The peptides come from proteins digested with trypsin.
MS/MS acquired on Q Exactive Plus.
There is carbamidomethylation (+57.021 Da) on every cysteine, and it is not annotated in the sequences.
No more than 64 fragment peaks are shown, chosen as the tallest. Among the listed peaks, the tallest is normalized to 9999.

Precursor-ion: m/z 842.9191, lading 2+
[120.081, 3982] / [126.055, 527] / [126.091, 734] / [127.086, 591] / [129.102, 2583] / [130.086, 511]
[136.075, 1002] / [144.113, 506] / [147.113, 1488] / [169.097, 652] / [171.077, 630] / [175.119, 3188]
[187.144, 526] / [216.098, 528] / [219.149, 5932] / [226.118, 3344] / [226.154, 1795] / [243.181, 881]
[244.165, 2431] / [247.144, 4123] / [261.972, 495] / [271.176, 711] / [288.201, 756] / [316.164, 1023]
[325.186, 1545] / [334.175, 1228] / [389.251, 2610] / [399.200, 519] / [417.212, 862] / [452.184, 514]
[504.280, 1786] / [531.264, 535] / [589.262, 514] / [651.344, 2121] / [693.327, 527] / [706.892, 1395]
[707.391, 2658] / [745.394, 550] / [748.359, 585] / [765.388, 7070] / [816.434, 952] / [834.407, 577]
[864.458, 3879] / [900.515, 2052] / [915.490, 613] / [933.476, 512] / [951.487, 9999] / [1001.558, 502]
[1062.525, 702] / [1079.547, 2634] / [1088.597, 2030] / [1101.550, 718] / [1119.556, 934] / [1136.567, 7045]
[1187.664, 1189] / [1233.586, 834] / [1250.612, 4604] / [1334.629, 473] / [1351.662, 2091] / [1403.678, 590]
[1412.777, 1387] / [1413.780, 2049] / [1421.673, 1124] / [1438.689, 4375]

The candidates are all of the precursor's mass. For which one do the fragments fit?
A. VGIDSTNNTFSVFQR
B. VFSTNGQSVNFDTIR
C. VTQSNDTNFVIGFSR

Result: B, VFSTNGQSVNFDTIR. A count of matched b and y ions gives 1 for A, 15 for B and 1 for C.

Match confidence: 99%
Peak assignments: 120.081 immonium F | 175.119 y1 | 216.098 int(TN) | 219.149 a2 | 247.144 b2 | 271.176 y2-NH3 | 288.201 y2 | 316.164 b3-H2O | 334.175 b3 | 389.251 y3 | 417.212 b4-H2O | 504.280 y4 | 589.262 b6-NH3 | 651.344 y5 | 748.359 y6-NH3 | 765.388 y6 | 834.407 precursor-NH3++ | 864.458 y7 | 933.476 y8-H2O | 951.487 y8 | 1062.525 y9-NH3 | 1079.547 y9 | 1136.567 y10 | 1233.586 y11-NH3 | 1250.612 y11 | 1334.629 y12-NH3 | 1351.662 y12 | 1421.673 y13-NH3 | 1438.689 y13